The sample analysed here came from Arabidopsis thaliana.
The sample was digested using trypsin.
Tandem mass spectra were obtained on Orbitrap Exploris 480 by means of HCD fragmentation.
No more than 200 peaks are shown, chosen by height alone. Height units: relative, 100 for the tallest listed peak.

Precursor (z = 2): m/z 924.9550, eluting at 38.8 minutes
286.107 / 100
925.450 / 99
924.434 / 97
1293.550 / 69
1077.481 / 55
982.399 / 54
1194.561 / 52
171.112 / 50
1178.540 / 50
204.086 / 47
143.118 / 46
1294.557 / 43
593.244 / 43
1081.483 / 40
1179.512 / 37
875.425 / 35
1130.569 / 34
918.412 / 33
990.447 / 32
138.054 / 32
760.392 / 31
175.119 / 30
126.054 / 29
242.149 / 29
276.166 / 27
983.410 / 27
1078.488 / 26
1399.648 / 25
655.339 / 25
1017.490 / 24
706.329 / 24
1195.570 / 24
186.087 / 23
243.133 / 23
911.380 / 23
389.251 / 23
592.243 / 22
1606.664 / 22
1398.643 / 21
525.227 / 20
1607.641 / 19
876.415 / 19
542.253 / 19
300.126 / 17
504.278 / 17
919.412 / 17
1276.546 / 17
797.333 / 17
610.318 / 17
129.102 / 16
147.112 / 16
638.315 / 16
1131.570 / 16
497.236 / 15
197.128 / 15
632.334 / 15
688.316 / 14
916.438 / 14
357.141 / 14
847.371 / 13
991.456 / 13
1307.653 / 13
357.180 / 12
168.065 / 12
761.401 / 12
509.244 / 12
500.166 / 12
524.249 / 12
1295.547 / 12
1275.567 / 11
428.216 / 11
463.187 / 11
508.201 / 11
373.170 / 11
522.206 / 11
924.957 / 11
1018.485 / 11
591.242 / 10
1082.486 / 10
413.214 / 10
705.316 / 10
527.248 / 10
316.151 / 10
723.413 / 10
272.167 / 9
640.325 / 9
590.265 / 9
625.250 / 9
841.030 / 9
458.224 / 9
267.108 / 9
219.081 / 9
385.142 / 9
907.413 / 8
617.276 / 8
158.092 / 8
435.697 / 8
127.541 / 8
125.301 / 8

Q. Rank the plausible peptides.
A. IENANILVANTAM(+15.99)DTDK
Estimated confidence: 0.99
Runners-up: none

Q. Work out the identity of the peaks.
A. 129.102 is y1-H2O; 147.112 is y1; 243.133 is b2; 357.180 is b3; 413.214 is int. NANI; 428.216 is b4; 524.249 is b5-H2O; 525.227 is b5-NH3; 542.253 is b5; 625.250 is y5; 638.315 is b6-NH3; 655.339 is b6; 797.333 is y7; 911.380 is y8; 916.438 is precursor-NH3++; 918.412 is y9-CH4SO; 919.412 is y9-CH4SO iso1; 924.957 is precursor++; 982.399 is y9; 983.410 is y9 iso1; 1017.490 is y10-CH4SO; 1018.485 is y10-CH4SO iso1; 1081.483 is y10; 1082.486 is y10 iso1; 1130.569 is y11-CH4SO; 1131.570 is y11-CH4SO iso1; 1194.561 is y11; 1195.570 is y11 iso1; 1307.653 is y12

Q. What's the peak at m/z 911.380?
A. The ion y8 gives the peak at m/z 911.380; it corresponds to the last 8 residues (NTAMDTDK), charge 1+.